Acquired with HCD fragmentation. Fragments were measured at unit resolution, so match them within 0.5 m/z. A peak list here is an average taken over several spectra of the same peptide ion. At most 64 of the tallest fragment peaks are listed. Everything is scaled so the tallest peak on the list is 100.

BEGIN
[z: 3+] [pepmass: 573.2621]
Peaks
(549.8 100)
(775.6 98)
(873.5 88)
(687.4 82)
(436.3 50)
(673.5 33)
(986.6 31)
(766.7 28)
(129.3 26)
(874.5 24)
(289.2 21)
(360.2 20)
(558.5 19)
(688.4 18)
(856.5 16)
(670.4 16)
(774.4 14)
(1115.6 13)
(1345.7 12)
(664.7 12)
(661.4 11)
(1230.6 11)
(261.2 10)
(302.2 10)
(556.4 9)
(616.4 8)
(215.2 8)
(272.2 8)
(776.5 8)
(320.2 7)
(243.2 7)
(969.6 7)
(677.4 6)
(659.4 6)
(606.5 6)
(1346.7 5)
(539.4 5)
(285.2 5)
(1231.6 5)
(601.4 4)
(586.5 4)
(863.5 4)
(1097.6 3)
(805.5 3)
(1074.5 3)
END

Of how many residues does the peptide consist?
14 residues long.

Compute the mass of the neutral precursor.
M = (m/z − 1.00728) × 3 = 1716.764 Da.

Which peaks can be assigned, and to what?
549.8 is y13³⁺, 775.6 is y12²⁺, 873.5 is y6, 687.4 is y5, 436.3 is y3, 673.5 is y10²⁺, 986.6 is y7, 874.5 is y6 13C, 289.2 is y2, 558.5 is y8²⁺, 688.4 is y5 13C, 856.5 is y6-NH3, 670.4 is y5-NH3, 1115.6 is y8, 1345.7 is y10, 1230.6 is y9, 302.2 is b6²⁺, 556.4 is y4-NH3, 272.2 is y2-NH3, 969.6 is y7-NH3, 1346.7 is y10 13C, 1231.6 is y9 13C, 1097.6 is y8-H2O

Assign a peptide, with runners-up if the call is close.
* APGFDDELWNHFNR	99%

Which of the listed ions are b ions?
b6.